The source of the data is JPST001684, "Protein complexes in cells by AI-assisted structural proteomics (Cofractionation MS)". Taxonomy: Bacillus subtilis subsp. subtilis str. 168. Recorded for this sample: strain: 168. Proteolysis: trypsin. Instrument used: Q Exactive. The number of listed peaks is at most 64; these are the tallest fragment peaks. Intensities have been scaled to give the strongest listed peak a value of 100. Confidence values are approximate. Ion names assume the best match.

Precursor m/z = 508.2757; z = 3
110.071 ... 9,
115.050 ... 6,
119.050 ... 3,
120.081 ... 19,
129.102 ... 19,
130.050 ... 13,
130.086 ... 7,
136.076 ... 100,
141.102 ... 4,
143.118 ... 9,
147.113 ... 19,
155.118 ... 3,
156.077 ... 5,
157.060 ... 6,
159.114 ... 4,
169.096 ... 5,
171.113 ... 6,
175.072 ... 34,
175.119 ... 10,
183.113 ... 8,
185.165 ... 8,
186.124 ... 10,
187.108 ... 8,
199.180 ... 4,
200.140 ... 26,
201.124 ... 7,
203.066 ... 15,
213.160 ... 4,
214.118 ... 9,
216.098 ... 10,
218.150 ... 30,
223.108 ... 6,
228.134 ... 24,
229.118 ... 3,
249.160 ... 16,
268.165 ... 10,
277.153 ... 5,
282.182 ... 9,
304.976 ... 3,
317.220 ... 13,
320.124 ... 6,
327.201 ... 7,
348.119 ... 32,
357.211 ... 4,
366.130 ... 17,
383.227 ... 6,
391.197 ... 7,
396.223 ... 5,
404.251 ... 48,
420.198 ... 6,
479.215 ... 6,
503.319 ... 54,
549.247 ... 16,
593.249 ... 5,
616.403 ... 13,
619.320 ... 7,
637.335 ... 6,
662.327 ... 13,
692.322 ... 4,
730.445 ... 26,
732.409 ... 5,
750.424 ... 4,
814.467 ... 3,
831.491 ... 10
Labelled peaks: 147.113 [y1]; 218.150 [y2]; 317.220 [y3]; 159.114 [y3++]; 404.251 [y4]; 503.319 [y5]; 616.403 [y6]; 730.445 [y7]; 831.491 [y8]; 203.066 [b2]; 366.130 [b3]; 479.215 [b4]; 692.322 [b6]; 129.102 [y1-H2O]; 130.086 [y1-NH3]; 200.140 [y2-H2O]; 201.124 [y2-NH3]; 357.211 [y7-NH3++]; 814.467 [y8-NH3]; 348.119 [b3-H2O]; 175.072 [a2]; 143.118 [internal VA-CO]; 169.096 [internal VS-H2O]; 171.113 [internal VA]; 185.165 [internal IV-CO]; 186.124 [internal NV-CO]; 187.108 [internal VS]; 213.160 [internal IV]; 214.118 [internal NV]; 216.098 [internal TN]; 228.134 [internal LN]; 249.160 [internal YL-CO]; 277.153 [internal YL]; 327.201 [internal LNV]; 391.197 [internal YLN]; 136.076 [imm. Y]
Candidate sequences:
- DSYLNVTNIVSVAK: 99%
Modifications: none; Monoisotopic mass: 1521.8039 Da; Share of listed intensity explained: 75%; Bond coverage: 11 of 13; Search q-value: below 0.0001; Source protein: Biotin carboxylase 1 (accC1, P49787); Residues: 58-71